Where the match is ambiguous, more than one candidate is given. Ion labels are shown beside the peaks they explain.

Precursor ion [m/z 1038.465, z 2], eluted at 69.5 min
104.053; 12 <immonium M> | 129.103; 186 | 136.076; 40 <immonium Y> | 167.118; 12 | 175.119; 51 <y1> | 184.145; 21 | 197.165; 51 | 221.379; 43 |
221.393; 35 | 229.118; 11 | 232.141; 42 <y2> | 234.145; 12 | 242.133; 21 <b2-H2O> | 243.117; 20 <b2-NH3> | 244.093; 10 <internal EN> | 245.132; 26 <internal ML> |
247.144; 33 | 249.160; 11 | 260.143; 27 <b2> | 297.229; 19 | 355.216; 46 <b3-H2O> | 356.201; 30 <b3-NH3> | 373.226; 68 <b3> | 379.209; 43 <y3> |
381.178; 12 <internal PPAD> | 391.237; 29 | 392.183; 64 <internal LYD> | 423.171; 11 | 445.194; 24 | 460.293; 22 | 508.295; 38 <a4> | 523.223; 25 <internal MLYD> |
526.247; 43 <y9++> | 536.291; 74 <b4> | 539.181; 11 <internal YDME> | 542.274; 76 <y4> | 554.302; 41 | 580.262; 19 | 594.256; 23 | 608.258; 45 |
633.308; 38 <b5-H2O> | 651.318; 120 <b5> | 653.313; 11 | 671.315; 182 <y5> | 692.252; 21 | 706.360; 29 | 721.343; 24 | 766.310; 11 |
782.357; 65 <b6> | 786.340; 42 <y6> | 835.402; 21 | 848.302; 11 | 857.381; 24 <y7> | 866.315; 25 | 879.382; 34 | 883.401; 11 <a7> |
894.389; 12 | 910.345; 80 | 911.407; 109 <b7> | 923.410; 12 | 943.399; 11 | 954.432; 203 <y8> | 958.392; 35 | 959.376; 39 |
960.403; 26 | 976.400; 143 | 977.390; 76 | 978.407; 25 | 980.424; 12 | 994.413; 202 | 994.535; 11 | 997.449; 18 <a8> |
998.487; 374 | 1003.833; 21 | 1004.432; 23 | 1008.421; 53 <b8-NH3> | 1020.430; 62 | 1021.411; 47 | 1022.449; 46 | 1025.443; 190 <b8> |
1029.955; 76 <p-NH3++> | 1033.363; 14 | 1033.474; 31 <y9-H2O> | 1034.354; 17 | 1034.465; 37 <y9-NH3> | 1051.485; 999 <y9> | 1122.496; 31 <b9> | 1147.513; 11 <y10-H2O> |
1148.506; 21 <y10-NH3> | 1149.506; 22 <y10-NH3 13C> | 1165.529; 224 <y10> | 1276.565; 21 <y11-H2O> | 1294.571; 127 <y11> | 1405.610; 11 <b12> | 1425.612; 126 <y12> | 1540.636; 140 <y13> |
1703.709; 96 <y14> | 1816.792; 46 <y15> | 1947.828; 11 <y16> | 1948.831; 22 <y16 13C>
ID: KMLYDMENPPADEYFGR
Est. probability: 99%
Close rivals: none
Calculated monoisotopic mass: 2074.9128 Da | Bond coverage: 16 of 16 | Protein match: Lipoma-preferred partner (LPP, Q93052) | Location: 399-415

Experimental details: Sample source (organism): Homo sapiens. Experimental condition: material: bladder tissue; method: LC-MS/MS, Q Exactive HF. The digestion used trypsin. The experiment used HCD for fragmentation.